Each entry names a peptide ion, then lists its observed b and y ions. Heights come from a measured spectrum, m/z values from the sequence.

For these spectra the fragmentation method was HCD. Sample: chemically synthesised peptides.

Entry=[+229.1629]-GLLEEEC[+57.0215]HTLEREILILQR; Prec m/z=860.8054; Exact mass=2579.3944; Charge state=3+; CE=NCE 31
175.119 100 y1;
287.192 22 b1;
303.178 13 y2;
400.276 20 b2;
416.262 11 y3;
513.360 11 b3;
520.832 43 y8 2+;
529.346 11 y4;
599.292 13 b8 2+;
642.402 39 b4;
649.816 15 b9 2+;
755.514 20 y6;
771.445 37 b5;
884.556 15 y7;
900.488 39 b6;
905.486 24 y14 2+;
913.451 30 b13 2+;
970.007 39 y15 2+;
1026.535 48 b15 2+;
1083.077 59 b16 2+;
1139.619 24 b17 2+;
1147.612 13 y18 2+;
1203.649 52 b18 2+

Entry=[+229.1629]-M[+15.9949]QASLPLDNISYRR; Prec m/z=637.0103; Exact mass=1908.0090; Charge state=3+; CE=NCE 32
175.119 15 y1;
404.725 100 y6 2+;
567.307 15 y9 2+;
581.315 10 y4;
663.333 10 b4;
702.883 5 y12 2+;
766.913 10 y13 2+;
776.417 25 b5;
808.442 10 y6;
867.956 10 b13 2+;
1101.581 15 b8

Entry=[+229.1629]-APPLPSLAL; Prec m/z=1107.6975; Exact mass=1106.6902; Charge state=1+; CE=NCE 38
203.139 4 y2;
301.207 100 b1;
316.223 3 y3;
398.260 47 b2;
403.255 2 y4;
495.313 5 b3;
500.308 40 y5;
608.397 33 b4;
613.392 3 y6;
710.445 5 y7;
792.482 5 b6;
807.497 63 y8;
905.566 3 b7;
976.603 1 b8

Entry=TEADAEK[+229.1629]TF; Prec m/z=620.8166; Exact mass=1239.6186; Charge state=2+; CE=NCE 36
166.086 14 y1;
231.098 100 b2;
267.134 9 y2;
302.135 14 b3;
417.162 7 b4;
538.277 14 b8 2+;
624.392 47 y3;
753.434 43 y4;
824.472 62 y5;
939.498 59 y6;
974.499 8 b7;
1010.536 88 y7

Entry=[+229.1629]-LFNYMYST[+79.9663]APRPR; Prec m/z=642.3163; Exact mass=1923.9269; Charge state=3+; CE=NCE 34
175.119 14 y1;
263.166 81 y4 2+;
272.172 24 y2;
298.685 100 y5 2+;
343.254 21 b1;
428.273 1 y3;
490.323 13 b2;
514.240 4 y8 2+;
525.326 22 y4;
596.363 12 y5;
767.429 89 b4;
777.377 2 y6;
864.409 4 y7;
898.469 52 b5;
1027.472 3 y8;
1061.533 13 b6

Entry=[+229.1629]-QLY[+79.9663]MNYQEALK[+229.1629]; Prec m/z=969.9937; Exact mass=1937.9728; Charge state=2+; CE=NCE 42
358.229 100 b1;
376.276 64 y1;
471.313 51 b2;
489.360 23 y2;
560.397 24 y3;
689.440 11 y4;
714.343 27 b3;
817.498 4 y5;
845.383 6 b4;
959.426 16 b5;
980.561 4 y6;
1122.489 5 b6;
1225.645 2 y8;
1250.548 2 b7;
1379.590 2 b8